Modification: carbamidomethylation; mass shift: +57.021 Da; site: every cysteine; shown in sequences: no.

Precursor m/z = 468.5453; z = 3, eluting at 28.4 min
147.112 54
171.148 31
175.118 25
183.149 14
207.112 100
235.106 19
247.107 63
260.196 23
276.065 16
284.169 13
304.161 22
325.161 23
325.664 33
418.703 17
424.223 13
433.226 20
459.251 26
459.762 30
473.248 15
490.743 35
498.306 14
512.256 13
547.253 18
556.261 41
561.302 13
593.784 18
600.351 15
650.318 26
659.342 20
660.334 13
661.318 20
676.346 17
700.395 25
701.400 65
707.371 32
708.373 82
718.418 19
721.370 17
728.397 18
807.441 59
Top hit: EYMDHTETHLK (0.99)
Mods: none
Theoretical neutral mass: 1402.6187 Da
Matched intensity: 21%
Neutral mass: 1402.614 Da
Order not shown by the fragments: E1-Y2, T6-E7, T8-H9
Assignments: 147.112 -> y1; 556.261 -> y9(2+); 490.743 -> y8(2+); 260.196 -> y2; 433.226 -> y7(2+); 547.253 -> y9-H2O(2+); 728.397 -> y6; 498.306 -> y4; 424.223 -> y7-H2O(2+)

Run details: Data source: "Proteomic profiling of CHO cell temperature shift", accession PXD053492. This sample is of Cricetulus griseus origin. Recorded for this sample: strain: CHO-K1 (monoclonal antibody producing); material: cells; medium: SFM-II; treatment: 37 °C (no shift). Enzymatic digestion was performed using trypsin. The peptide ions were fragmented by HCD; the mass spectrometer was Orbitrap Eclipse.